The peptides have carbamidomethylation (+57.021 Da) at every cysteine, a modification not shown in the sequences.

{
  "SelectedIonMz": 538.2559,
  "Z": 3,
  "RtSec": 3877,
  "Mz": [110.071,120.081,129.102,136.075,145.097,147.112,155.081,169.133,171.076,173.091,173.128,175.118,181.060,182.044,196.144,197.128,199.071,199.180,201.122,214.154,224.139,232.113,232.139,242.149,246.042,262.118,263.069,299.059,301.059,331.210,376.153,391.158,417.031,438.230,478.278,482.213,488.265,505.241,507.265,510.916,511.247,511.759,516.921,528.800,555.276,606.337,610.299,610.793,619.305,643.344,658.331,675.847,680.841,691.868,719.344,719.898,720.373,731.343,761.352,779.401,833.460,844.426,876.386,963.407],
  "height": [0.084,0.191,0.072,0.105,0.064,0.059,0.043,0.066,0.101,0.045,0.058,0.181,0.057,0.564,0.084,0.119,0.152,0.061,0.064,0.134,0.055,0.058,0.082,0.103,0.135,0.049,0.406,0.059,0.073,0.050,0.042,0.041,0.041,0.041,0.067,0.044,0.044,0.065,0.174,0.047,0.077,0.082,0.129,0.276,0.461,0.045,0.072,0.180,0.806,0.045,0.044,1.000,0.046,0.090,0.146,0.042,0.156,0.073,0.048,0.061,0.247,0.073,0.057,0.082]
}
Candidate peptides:
  DM[Oxidation]IQSFRPDANFR [0.99]
Modified residues: oxidation on M2
Precursor error: -0.3 ppm
Matched intensity: 52%
Bonds covered: 8 of 12
Organism: Marchantia polymorpha
Identified fragments:
175.118 y1
507.265 y4
719.344 y6
438.230 y7++
511.759 y8++
555.276 y9++
619.305 y10++
675.847 y11++
263.069 b2
376.153 b3
610.299 y10-H2O++
610.793 y10-NH3++
199.071 b2-CH4SO
516.921 precursor-CH4SO+++
214.154 int. IQ-CO
242.149 int. IQ
262.118 int. NF
120.081 imm(F)

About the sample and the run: Biological source: Marchantia polymorpha. Conditions of this sample: run type: fraction series; material: thallus with rhizoids; pooled conditions: Tak-1, Tak-2, Mpfer-1, Mpmri-1; extract: strong cation exchange fractionation; fraction: SCX fraction 8. Protease: trypsin. Tandem mass spectra were obtained on Q Exactive Plus by means of HCD fragmentation.